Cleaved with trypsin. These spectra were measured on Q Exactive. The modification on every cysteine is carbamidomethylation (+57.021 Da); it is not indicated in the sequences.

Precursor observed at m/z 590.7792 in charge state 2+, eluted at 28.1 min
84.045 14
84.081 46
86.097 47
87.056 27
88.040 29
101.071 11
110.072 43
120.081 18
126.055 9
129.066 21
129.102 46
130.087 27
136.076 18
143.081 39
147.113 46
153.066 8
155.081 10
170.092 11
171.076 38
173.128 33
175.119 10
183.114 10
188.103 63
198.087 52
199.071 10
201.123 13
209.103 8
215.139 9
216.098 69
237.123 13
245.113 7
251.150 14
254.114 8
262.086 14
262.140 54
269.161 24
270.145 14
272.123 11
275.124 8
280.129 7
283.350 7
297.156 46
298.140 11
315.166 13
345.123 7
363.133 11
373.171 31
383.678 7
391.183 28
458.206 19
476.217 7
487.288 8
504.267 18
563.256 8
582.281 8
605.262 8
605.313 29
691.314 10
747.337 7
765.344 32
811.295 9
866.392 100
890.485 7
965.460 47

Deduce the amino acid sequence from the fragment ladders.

The neutral mass calculated from the precursor m/z 590.7792 and charge 2+ is 1179.544 Da.

y-ion series, C-terminus onward, starting at 19.018 (water plus a proton):
y1 147.113: +128.095 = K
y2 262.140: +115.027 = D
y3 391.183: +129.043 = E
y4 504.267: +113.084 = L/I
y5 605.313: +101.046 = T
y6 765.344: +160.031 = C(+57.02)
y7 866.392: +101.048 = T
y8 965.460: +99.068 = V
Remainder from the last y ion to MH+: 215.09 = maybe N + T, or Q + S; order not shown

The b series is read from the N-terminus and starts from a proton (1.007):
b2 216.098: +215.091 = maybe N + T, or Q + S; order not shown
b3 315.166: +99.068 = V

So far the sequence reads <gap 215.091>VTCTLEDK, with masses in place of the unread parts. L is written for L/I.

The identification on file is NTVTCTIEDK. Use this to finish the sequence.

The gap of 215.091 is NT, calculated 215.091.
The whole peptide comes to 1179.544 Da, against 1179.544 measured.

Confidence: 99%
Matched peaks: E-H2O immonium = 84.05, K-NH3 immonium = 84.08, L/I immonium = 86.10, a_1 = 87.06, D immonium = 88.04, y_1-H2O = 129.10, y_1-NH3 = 130.09, y_1 = 147.11, internal-TV-CO = 173.13, internal-TV-H2O = 183.11, a_2 = 188.10, b_2-H2O = 198.09, b_2-NH3 = 199.07, internal-TV = 201.12, internal-TI = 215.14, b_2 = 216.10, y_2-NH3 = 245.11, internal-TC = 262.09, y_2 = 262.14, b_3-H2O = 297.16, b_3-NH3 = 298.14, b_3 = 315.17, internal-TCT-H2O = 345.12, internal-TCT = 363.13, y_3-H2O = 373.17, y_3 = 391.18, internal-TCTI = 476.22, y_4 = 504.27, y_5 = 605.31, y_6-H2O = 747.34, y_6 = 765.34, y_7 = 866.39, y_8 = 965.46